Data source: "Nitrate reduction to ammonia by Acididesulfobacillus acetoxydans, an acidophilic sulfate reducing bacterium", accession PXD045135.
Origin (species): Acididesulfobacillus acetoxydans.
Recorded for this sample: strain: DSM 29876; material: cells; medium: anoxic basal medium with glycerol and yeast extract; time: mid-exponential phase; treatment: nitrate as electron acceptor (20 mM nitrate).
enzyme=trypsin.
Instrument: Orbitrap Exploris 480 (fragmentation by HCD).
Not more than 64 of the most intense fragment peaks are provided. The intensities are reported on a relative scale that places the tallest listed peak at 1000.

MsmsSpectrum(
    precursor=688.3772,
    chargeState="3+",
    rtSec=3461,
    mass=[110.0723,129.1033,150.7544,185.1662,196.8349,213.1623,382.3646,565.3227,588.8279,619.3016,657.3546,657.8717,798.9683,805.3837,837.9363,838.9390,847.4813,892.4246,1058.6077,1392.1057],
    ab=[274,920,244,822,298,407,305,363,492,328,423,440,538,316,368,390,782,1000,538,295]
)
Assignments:
* 619.30 = y(5)
* 805.38 = y(7) +SV
* 892.42 = y(8) +S
* 213.16 = b(2) +VL
* 1058.61 = b(10)
* 129.10 = y(1)-H2O
* 185.17 = a(2)
Call: VLVEKFDIGGISSVEDDLK [0.90]
Elemental formula: C92H151N21O32; Precursor mass error: +12.8 ppm; Explained intensity: 45%; Organism: Acididesulfobacillus acetoxydans; Order not shown by the fragments: V1-L2, V3-G10, S13-V14, E15-K19